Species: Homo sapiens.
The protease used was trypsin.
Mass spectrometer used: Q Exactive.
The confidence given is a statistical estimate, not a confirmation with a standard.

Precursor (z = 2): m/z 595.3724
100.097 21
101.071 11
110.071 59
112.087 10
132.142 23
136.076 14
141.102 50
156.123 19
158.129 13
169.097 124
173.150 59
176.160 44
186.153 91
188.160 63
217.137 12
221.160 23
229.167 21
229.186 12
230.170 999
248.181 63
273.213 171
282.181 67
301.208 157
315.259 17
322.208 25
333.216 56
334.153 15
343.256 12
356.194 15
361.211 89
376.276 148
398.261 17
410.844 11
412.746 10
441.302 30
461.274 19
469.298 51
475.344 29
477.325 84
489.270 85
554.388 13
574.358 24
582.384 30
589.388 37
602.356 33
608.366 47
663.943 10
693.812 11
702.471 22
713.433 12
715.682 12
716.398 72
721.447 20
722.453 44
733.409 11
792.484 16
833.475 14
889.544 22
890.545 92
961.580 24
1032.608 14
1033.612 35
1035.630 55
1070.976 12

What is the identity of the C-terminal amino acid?
It is lysine (K).

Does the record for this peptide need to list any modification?
Yes, the peptide has a TMT 6/10/11-plex tag on the N-terminus and a TMT 6/10/11-plex tag on K7.

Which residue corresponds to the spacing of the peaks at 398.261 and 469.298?
It works out to 71.037, which fits alanine (A) (residue mass 71.037).

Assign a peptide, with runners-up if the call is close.
[TMT6plex]-APALMTK[TMT6plex], 0.99

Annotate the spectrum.
tag ion: 230.170
a1: 273.213
internal PAL: 282.181
b1: 301.208
y1: 376.276
b2: 398.261
a3: 441.302
b3: 469.298
y2: 477.325
a4: 554.388
b4: 582.384
y3: 608.366
y4: 721.447
y5: 792.484
y6: 889.544